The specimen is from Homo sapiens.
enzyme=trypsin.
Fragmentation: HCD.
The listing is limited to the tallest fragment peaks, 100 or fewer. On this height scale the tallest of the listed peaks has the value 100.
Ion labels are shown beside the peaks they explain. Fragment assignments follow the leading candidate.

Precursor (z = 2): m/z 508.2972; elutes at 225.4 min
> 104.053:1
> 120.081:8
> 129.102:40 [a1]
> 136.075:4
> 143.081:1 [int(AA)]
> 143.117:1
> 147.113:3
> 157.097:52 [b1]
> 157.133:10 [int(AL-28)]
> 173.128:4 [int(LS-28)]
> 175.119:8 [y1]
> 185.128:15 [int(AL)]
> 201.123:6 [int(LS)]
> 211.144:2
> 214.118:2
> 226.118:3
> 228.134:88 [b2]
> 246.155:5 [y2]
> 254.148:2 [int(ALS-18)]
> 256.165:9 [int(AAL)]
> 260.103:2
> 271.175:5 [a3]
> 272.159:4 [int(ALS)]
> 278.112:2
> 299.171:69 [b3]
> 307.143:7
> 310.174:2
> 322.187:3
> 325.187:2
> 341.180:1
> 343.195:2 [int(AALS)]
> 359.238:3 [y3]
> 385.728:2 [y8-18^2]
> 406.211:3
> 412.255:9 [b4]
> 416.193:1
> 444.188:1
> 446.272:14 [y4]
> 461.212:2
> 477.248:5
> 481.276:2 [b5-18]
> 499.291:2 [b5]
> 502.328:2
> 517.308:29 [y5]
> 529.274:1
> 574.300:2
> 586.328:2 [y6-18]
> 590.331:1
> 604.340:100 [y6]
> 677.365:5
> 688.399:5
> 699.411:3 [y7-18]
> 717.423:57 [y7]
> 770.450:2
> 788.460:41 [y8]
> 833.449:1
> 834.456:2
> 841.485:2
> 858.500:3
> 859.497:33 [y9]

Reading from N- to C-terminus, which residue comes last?
Residue: arginine (R).

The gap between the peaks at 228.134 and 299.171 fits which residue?
Observed 71.037, residue mass 71.037, matched to alanine (A).

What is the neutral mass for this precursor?
Subtract 1.00728 from the m/z and multiply the result by 2: 1014.580 Da.

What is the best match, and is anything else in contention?
[Carbamyl]-LAALSASLAR
How sure: secure